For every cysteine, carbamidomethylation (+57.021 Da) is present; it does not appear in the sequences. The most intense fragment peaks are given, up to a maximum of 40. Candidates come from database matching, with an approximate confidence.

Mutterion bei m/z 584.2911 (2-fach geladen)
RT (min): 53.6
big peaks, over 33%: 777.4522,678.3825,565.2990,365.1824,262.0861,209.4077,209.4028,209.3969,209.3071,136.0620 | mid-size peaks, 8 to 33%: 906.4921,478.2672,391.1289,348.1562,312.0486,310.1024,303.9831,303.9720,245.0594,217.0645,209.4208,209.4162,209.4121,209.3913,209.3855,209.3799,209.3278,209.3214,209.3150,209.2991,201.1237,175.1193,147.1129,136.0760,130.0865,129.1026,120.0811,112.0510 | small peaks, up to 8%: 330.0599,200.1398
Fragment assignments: y1 +K (147.1129) | y2 +W(+31.99) (365.1824) | y3 +L (478.2672) | y4 +S (565.2990) | y5 +I (678.3825) | y6 +V (777.4522) | y7 +E (906.4921) | b2 +M(+15.99)N (262.0861) | b3 +E (391.1289) | y1-18 (129.1026) | y1-17 (130.0865) | y2-17 (348.1562) | b2-17 (245.0594)
First choice: M(+15.99)NEVISLW(+31.99)K - 0.90
PTMs: oxidation on M1 and dioxidation on W8; Formula: C51H82N12O17S; Theoretical neutral mass: 1166.5642 Da; Explained intensity: 35%; Protein match: Spectrin alpha chain, non-erythrocytic 1 (Sptan1, P16546); Position in protein: 653-661

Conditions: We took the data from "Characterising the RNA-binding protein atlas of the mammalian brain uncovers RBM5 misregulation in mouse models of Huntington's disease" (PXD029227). Sample organism: Mus musculus. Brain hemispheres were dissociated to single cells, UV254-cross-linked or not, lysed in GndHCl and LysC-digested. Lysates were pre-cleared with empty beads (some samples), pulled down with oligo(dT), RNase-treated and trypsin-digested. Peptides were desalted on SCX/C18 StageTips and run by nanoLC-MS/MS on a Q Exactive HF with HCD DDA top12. Sample conditions: material: brain hemisphere dissociated cells; genotype: wild type (R6/2 littermate); treatment: UV cross-linked (254 nm); extract: oligo(dT) pull-down of RNA-bound peptides; method: Q Exactive HF, C18 nanoLC, DDA. Enzymatic digestion was performed using trypsin. The spectra were recorded with HCD fragmentation.